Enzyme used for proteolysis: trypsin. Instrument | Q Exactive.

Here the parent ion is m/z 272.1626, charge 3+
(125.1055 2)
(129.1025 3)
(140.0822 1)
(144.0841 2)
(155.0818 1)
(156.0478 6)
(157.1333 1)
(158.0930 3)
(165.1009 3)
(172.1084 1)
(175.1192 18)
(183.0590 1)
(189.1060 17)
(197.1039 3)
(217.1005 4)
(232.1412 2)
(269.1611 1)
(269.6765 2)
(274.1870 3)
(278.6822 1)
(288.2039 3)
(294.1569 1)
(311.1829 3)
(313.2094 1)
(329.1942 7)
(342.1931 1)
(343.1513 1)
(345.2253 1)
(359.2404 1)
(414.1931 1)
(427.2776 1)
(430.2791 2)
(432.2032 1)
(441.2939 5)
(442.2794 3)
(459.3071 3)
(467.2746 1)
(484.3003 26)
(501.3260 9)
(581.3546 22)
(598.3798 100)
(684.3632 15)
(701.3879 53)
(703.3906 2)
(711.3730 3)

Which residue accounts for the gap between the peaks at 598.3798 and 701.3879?
The gap amounts to 103.0081; the matching residue is cysteine (C) at residue mass 103.0092.

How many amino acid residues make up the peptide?
It has 7 residues.

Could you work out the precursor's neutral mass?
813.466 Da, obtained as 3 × (m/z − 1.00728).

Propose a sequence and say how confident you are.
LCPGRIR
Confidence: very high, 99%

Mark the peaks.
155.0818 -> internal PG; 158.0930 -> y1-17; 175.1192 -> y1; 189.1060 -> a2; 217.1005 -> b2; 288.2039 -> y2; 311.1829 -> internal PGR; 414.1931 -> internal CPGR; 427.2776 -> y3-17; 484.3003 -> y4-17; 501.3260 -> y4; 581.3546 -> y5-17; 598.3798 -> y5; 684.3632 -> y6-17; 701.3879 -> y6